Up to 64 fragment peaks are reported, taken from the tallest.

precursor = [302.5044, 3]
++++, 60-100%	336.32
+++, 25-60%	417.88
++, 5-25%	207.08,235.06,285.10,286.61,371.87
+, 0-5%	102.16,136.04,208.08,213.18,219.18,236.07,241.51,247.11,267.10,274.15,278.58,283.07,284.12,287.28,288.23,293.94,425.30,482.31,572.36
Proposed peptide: AYVFHLR (confidence 0.99)
Modified residues: none; Calculated mass: 904.4919 Da; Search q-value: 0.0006
Peaks accounted for: 136.04 -> imm(Y); 207.08 -> a2; 213.18 -> y3(2+); 235.06 -> b2; 286.61 -> y4(2+); 336.32 -> y5(2+); 417.88 -> y6(2+); 425.30 -> y3

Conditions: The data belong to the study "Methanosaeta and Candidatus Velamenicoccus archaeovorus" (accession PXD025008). Recorded for this sample: run type: fraction series; organism: Methanosaeta and Candidatus Velamenicoccus archaeovorus (enrichment culture); material: cells; medium: methanogenic medium with limonene as carbon source; fraction: gel slice 10. The proteins had been digested by trypsin. Which instrument and fragmentation? LTQ Orbitrap Velos and CID. Fragment m/z values are accurate only to about 0.5.